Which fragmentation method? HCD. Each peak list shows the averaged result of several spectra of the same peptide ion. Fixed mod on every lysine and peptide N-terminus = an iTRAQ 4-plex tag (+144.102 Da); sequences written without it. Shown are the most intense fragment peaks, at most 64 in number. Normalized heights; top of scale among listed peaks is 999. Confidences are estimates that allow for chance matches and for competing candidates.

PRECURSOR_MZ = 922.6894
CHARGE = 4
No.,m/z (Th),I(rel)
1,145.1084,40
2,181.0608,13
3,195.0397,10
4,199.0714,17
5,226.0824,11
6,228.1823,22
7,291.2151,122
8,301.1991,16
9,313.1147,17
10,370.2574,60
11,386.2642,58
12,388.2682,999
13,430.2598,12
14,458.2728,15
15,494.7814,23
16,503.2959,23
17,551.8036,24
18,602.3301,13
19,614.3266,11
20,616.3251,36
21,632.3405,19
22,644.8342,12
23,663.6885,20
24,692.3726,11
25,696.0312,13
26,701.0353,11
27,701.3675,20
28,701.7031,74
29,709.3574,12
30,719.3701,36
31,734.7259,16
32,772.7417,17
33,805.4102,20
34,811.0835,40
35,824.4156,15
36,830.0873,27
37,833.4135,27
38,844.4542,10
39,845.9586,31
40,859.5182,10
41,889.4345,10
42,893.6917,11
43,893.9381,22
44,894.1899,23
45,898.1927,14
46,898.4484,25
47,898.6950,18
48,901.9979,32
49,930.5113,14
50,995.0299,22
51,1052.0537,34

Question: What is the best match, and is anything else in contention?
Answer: LAEKEENEGEKLGENVNDGAS[Phospho]ENSEDPK, fairly confident, 95%

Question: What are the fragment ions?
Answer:
  291.2151 y1+ +K
  388.2682 y2+ +P
  503.2959 y3+ +D
  632.3405 y4+ +E
  719.3701 y5+ +S
  833.4135 y6+ +N
  458.2728 b3+ +LAE
  859.5182 b5+ +KE
  430.2598 b5++
  494.7814 b6++ +E
  551.8036 b7++ +N
  616.3251 b8++ +E
  644.8342 b9++ +G
  709.3574 b10++ +E
  901.9979 b12++ +KL
  930.5113 b13++ +G
  995.0299 b14++ +E
  663.6885 b14+++
  1052.0537 b15++ +N
  701.7031 b15+++
  734.7259 b16+++ +V
  772.7417 b17+++ +N
  811.0835 b18+++ +D
  830.0873 b19+++ +G
  370.2574 y2-H2O+
  614.3266 y4-H2O+
  898.1927 parent-H3PO4++++
  602.3301 int. AEKE
  145.1084 whole tag
  898.4484 parent-H3PO4++++ M+1
  898.6950 parent-H3PO4++++ M+2

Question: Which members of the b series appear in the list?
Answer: b3, b5, b6, b7, b8, b9, b10, b12, b13, b14, b15, b16, b17, b18 and b19.

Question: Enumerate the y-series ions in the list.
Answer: y1, y2, y3, y4, y5 and y6.

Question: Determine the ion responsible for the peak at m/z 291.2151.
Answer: The peak at m/z 291.2151 is y1+: the last residue (K), charge 1+.